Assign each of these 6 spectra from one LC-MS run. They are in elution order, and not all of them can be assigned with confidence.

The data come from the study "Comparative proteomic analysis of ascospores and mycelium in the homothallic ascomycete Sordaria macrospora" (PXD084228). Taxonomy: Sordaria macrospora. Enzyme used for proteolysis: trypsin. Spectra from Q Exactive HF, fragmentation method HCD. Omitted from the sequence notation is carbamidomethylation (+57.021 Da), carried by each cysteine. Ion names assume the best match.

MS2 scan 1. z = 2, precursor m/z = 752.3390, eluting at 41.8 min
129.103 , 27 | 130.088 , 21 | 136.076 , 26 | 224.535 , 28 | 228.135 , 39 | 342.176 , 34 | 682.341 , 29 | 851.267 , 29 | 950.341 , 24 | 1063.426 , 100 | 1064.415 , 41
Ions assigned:
m/z 851.267: y(8)
m/z 950.341: y(9) +V
m/z 1063.426: y(10) +I
m/z 228.135: b(2) +IN
m/z 342.176: b(3) +N
m/z 136.076: imm Y
Leading candidate: INNVIVSGSGEDDY, carrying a sodium ion in place of a proton (+21.982 Da) at an undetermined site
Estimated confidence: weak, 40%

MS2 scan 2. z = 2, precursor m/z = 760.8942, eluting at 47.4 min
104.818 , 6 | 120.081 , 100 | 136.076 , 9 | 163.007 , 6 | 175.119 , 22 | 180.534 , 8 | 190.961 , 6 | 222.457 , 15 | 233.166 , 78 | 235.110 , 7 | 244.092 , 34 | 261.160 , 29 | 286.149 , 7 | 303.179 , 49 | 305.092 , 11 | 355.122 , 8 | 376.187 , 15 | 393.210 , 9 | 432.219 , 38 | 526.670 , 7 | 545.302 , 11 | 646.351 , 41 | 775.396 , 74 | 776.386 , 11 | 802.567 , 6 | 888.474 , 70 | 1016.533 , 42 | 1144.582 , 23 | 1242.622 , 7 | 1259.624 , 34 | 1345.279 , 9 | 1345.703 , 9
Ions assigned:
m/z 175.119: y(1) +R
m/z 303.179: y(2) +Q
m/z 432.219: y(3) +E
m/z 545.302: y(4) +I
m/z 646.351: y(5) +T
m/z 775.396: y(6) +E
m/z 888.474: y(7) +L
m/z 1016.533: y(8) +Q
m/z 1144.582: y(9) +Q
m/z 1259.624: y(10) +D
m/z 261.160: b(2) +LF
m/z 376.187: b(3) +D
m/z 286.149: y(2)-NH3
m/z 233.166: a(2)
m/z 244.092: int. DQ
m/z 120.081: imm F
Leading candidate: LFDQQLETIEQR picked at isotope +1
Estimated confidence: very strong, 99%
PTMs: none | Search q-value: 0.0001 | Source protein: 4'-phosphopantetheinyl transferase domain-containing protein (SMACR_00760, A0A8S8ZZY8)

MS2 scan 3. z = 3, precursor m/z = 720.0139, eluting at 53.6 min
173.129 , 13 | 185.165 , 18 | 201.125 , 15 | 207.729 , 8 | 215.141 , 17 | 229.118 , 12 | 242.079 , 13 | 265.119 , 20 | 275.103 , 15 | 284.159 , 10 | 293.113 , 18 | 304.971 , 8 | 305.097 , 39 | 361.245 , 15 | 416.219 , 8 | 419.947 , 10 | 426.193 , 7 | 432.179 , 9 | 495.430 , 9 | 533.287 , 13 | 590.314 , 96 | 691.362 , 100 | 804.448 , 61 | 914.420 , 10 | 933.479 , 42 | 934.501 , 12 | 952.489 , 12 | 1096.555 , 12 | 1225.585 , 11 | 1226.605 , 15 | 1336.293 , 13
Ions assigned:
m/z 361.245: y(3) +TLK
m/z 533.287: y(5) +GD
m/z 590.314: y(6) +G
m/z 691.362: y(7) +T
m/z 804.448: y(8) +L
m/z 933.479: y(9) +E
m/z 1096.555: y(10) +Y
m/z 1225.585: y(11) +E
m/z 242.079: b(3)-H2O
m/z 914.420: b(10)-H2O
m/z 173.129: int. TV-CO
m/z 201.125: int. TV
m/z 215.141: int. TL
m/z 229.118: int. VE
m/z 265.119: int. EY-CO
m/z 275.103: int. EY-H2O
m/z 293.113: int. EY
Leading candidate: GSDGNSTLTVEYELTGGDTLK picked at isotope +1
Estimated confidence: strong, 90%
PTMs: none | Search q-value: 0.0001 | Source protein: Coatomer subunit delta (SMACR_01924, A0A8S8ZHH7)

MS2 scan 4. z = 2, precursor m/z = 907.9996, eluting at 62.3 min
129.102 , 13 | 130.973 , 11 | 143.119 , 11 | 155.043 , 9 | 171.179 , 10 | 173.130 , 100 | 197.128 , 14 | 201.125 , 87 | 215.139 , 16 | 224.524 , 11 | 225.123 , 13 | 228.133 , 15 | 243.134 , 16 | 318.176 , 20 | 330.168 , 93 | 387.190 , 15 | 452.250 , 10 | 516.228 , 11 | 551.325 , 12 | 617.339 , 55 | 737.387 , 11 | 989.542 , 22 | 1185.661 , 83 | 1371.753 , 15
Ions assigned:
m/z 318.176: y(3) +GNK
m/z 617.339: y(5) +WI
m/z 989.542: y(9)
m/z 1185.661: y(11) +PV
m/z 1371.753: y(13) +GE
m/z 201.125: b(2) +SL
m/z 330.168: b(3) +E
m/z 129.102: y(1)-H2O
m/z 173.130: a(2)
m/z 197.128: int. PV
m/z 215.139: int. LE-CO
m/z 225.123: int. LE-H2O
m/z 243.134: int. LE
Leading candidate: SLEIGEPVTATVWIGNK picked at isotope +1
Estimated confidence: strong, 90%
PTMs: none | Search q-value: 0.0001 | Source protein: Pre-mRNA-processing factor 19 (SMACR_02058, A0A8S8ZQC8)

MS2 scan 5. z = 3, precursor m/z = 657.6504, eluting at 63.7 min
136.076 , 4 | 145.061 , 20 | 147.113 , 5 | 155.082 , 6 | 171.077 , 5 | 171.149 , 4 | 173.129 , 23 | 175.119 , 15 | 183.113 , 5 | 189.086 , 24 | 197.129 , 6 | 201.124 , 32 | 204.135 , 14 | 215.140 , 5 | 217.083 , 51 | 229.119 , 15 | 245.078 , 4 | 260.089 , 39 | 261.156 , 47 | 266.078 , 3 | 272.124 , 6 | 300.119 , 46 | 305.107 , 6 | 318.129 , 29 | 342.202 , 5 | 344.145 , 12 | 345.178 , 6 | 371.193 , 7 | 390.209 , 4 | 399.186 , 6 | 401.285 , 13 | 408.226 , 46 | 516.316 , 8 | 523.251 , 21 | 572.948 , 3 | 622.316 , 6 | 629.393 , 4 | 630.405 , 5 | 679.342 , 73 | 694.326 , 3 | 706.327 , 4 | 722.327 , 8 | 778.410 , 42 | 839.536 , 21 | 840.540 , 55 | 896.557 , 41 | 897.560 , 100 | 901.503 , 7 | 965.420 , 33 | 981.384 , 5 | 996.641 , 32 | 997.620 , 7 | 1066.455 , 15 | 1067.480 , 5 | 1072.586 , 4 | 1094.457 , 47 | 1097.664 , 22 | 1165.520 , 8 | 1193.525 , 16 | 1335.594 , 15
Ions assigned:
m/z 147.113: y(1) +K
m/z 204.135: y(2) +G
m/z 261.156: y(3) +G
m/z 408.226: y(4) +F
m/z 523.251: y(5) +D
m/z 622.316: y(6) +V
m/z 679.342: y(7) +G
m/z 778.410: y(8) +V
m/z 145.061: b(2) +SG
m/z 260.089: b(3) +D
m/z 722.327: b(7)
m/z 965.420: b(9) +QD
m/z 1094.457: b(10) +E
m/z 1193.525: b(11) +V
m/z 272.124: int. GVD
m/z 344.145: int. DEV
m/z 371.193: int. VGVD
Leading candidate: SGDIDIVQDEVVGVDFGGK, carrying a sodium ion in place of a proton (+21.982 Da) at an undetermined site
Estimated confidence: strong, 90%
Source protein: Rieske domain-containing protein (SMACR_09295, A0A8S9A1D5)

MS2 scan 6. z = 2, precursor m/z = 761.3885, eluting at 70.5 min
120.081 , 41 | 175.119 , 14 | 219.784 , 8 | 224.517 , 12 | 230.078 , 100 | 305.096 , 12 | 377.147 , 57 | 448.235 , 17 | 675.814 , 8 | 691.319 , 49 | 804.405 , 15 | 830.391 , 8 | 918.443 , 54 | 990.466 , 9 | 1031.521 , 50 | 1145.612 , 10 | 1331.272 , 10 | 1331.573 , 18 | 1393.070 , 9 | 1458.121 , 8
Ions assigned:
m/z 175.119: y(1) +R
m/z 448.235: y(3) +IC
m/z 691.319: y(6) +GAD
m/z 804.405: y(7) +I
m/z 918.443: y(8) +N
m/z 1031.521: y(9) +I
m/z 230.078: b(2) +DN
m/z 377.147: b(3) +F
m/z 120.081: imm F
Leading candidate: DNFLINIGADICR picked at isotope +1
Estimated confidence: very strong, 99%
PTMs: only the fixed ones | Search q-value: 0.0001 | Source protein: 6-phosphogluconate dehydrogenase, decarboxylating (SMACR_01516, A0A8S8ZE71)